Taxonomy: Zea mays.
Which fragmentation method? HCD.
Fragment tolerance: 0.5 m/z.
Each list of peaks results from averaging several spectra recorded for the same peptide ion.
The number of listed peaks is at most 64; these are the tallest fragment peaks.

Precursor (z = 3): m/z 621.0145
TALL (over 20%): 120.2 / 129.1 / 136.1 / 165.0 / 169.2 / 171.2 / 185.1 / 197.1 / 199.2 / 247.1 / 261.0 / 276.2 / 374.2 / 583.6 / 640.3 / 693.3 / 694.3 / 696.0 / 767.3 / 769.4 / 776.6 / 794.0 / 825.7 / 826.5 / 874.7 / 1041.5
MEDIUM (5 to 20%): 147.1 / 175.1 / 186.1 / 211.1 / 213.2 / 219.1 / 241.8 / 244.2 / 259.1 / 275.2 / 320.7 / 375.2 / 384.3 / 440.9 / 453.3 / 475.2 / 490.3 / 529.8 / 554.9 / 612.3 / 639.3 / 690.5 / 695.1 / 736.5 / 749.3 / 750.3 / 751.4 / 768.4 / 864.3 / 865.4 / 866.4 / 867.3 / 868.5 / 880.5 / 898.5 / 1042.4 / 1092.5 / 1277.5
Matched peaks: 175.1 (y1 +R); 640.3 (y6); 320.7 (y6++); 769.4 (y7 +E); 868.5 (y8 +V); 612.3 (y11++ +EIL); 776.6 (y14++ +GDR); 874.7 (y16++ +PV); 583.6 (y16+++); 211.1 (b2 +IP); 767.3 (b7); 384.3 (b7++); 880.5 (b8 +I); 440.9 (b8++); 1092.5 (b10 +LV); 751.4 (y7-H2O); 749.3 (b7-H2O); 241.8 (y4++ or b5++); 690.5 (y12++ or b13++); 768.4 (b7 iso1)
Proposed peptide: IPVGDREILVETGHIGR, probability 0.99
Mods: none
Explained intensity: 33%
Bond coverage: 10 of 16
Order not shown by the fragments: G4-R6, T12-G16